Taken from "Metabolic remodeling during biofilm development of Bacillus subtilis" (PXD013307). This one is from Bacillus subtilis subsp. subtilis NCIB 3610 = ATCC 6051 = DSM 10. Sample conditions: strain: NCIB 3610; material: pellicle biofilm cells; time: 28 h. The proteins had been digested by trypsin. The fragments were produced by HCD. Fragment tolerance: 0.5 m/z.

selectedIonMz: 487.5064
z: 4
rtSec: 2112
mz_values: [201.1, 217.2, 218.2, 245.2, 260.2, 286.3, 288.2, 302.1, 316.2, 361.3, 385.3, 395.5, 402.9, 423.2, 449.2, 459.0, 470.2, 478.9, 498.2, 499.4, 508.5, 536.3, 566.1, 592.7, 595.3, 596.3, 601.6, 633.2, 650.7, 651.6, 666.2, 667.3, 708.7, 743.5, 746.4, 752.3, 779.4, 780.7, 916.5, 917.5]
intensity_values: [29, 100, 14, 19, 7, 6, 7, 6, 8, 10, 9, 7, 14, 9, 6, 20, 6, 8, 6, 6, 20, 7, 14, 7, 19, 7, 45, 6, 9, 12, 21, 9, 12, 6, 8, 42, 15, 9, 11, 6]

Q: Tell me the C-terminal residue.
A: Lysine (K).

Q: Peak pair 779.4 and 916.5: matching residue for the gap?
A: The separation is 137.1, consistent with histidine (H) at residue mass 137.1.

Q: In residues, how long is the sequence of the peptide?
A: A total of 18 residues.

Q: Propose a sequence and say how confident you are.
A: MIAESDVADVHIAPHTLK (confident, 99%)

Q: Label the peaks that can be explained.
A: {"a2": 217.2, "y11^2": 601.6, "y14^2": 752.3, "y6": 666.2, "y8^2": 459.0, "y9^2": 508.5, "b2": 245.2, "y5": 595.3, "y7": 779.4, "y10^2": 566.1, "y13^2": 708.7, "y8": 916.5, "y3": 361.3, "y6 13C": 667.3, "y12^2": 650.7, "b7": 746.4, "b3": 316.2, "y2": 260.2, "a3": 288.2, "y5 13C": 596.3, "y8 13C": 917.5, "y4": 498.2}